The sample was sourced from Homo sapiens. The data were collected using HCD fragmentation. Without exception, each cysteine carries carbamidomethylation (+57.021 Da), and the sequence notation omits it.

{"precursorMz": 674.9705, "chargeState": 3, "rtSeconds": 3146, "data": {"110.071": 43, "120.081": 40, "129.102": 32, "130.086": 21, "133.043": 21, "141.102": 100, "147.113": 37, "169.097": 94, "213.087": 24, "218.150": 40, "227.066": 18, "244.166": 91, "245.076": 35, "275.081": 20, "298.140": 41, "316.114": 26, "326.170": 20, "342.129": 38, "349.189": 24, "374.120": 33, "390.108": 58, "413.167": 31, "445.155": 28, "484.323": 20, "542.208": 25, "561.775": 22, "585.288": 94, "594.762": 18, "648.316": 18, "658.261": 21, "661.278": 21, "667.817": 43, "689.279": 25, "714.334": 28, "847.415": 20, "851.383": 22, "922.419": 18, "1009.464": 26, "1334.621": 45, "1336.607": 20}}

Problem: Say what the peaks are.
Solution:
110.07  Imm-H
120.08  Imm-F
129.10  y1-18
130.09  y1-17
141.10  a2
147.11  y1
169.10  b2
213.09  internal-PD
218.15  y2
227.07  internal-ED-18
245.08  internal-ED
298.14  b3
316.11  internal-AED
326.17  internal-PDL
349.19  y3
374.12  internal-EDE
413.17  b4
445.16  internal-AEDE
542.21  b5
561.78  y10(2+)
661.28  a6
667.82  y12(2+)
689.28  b6
714.33  y6
1009.46  y9
1334.62  y12

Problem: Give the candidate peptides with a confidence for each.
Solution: PAEDEFPDLSAHNNHMAK
Probability: 99%

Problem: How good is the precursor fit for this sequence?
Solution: Against the calculated m/z of 674.9707, the error is -0.2 ppm.

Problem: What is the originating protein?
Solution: Creatine kinase B-type (CKB, P12277), residues 15 to 32.